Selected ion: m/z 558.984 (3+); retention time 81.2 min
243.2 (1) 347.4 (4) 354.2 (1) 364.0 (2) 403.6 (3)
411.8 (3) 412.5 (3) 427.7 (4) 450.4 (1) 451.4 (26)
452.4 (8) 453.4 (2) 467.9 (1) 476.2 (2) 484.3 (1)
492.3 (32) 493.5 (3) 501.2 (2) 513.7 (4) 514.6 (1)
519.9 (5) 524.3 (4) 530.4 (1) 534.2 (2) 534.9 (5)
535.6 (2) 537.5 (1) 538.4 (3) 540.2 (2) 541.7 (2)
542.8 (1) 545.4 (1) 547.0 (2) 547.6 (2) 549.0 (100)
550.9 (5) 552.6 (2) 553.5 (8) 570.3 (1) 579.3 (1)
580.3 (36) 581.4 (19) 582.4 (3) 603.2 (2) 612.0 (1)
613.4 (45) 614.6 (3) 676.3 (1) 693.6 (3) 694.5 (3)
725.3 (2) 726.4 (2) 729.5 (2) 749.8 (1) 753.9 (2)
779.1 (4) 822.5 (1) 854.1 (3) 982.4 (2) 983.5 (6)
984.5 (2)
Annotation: 451.4 [y1 +K(tmtpro)]; 580.3 [y2 +E]; 693.6 [y3 +I]; 347.4 [y3(2+)]; 411.8 [y4(2+) +E]
Candidates:
1. (tmtpro)-FC(cam)IQEIEK(tmtpro), 99%
Modifications: a TMTpro tag on the N-terminus, carbamidomethylation on C2 and a TMTpro tag on K8
Matched intensity: 18%
Bonds covered: 4 of 7
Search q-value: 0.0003

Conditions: The specimen is from Homo sapiens. Recorded for this sample: material: cultured cells; health: pancreatic ductal adenocarcinoma (KRAS mutant); extract: total peptides (global proteome); multiplexed conditions: SCH772984 1 uM vs vehicle (DMSO), 1 h and 24 h; fraction: 8. Cleavage enzyme: trypsin. Recorded with CID fragmentation (instrument: Orbitrap Fusion Lumos). Expect fragment mass errors of up to 0.5 m/z.